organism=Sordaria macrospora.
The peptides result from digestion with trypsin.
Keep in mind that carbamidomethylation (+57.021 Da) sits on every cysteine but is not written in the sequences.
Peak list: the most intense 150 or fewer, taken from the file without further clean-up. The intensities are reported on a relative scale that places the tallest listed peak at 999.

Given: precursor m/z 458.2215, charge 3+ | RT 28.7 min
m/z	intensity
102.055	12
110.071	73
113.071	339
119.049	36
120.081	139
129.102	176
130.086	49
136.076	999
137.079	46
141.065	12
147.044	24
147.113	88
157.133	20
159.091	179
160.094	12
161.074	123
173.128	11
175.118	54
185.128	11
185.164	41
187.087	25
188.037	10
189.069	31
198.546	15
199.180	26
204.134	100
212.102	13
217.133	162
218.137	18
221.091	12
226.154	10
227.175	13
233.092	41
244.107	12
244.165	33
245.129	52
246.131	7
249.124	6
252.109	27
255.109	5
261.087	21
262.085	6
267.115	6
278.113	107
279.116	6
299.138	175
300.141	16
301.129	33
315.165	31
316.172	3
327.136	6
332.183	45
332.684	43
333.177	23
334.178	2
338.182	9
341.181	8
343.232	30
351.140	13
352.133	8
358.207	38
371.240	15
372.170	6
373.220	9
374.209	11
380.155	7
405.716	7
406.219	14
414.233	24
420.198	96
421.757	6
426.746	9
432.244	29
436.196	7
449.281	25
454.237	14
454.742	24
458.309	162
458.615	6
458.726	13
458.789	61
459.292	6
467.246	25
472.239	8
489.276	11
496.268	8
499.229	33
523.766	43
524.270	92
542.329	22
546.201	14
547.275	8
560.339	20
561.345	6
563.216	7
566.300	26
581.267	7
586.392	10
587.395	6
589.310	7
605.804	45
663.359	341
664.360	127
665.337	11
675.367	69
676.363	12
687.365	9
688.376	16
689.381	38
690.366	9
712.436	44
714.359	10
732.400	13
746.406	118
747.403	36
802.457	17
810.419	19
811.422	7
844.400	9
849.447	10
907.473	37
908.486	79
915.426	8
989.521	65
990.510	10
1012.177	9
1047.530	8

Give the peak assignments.
147.11 [y(1)]; 244.17 [y(2)]; 358.21 [y(3)]; 566.30 [y(5)]; 663.36 [y(6)]; 332.18 [y(6)++]; 810.42 [y(7)]; 405.72 [y(7)++]; 907.47 [y(8)]; 454.24 [y(8)++]; 189.07 [b(2)]; 352.13 [b(3)]; 563.22 [b(5)]; 129.10 [y(1)-H2O]; 130.09 [y(1)-NH3]; 226.15 [y(2)-H2O]; 341.18 [y(3)-NH3]; 546.20 [b(5)-NH3]; 499.23 [b(9)-H2O++]; 161.07 [a(2)]; 212.10 [internal NP]; 217.13 [internal PF-CO]; 245.13 [internal PF]; 252.11 [internal HN]; 278.11 [internal YN]; 420.20 [internal PAHN]; 110.07 [immonium H]; 120.08 [immonium F]; 136.08 [immonium Y]; 137.08 [immonium Y 13C]; 218.14 [internal PF-CO 13C]; 246.13 [internal PF 13C]; 279.12 [internal YN 13C]; 664.36 [y(6) 13C]; 811.42 [y(7) 13C]

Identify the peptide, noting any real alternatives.
GMYNPFPAHNPK, 98%
Probably mixed in: YYGGWADKVEGK/3 at m/z 458.22, with 204.13 [y(2)]; 333.18 [y(3)]; 432.24 [y(4)]; 560.34 [y(5)]; 675.37 [y(6)]; 746.41 [y(7)]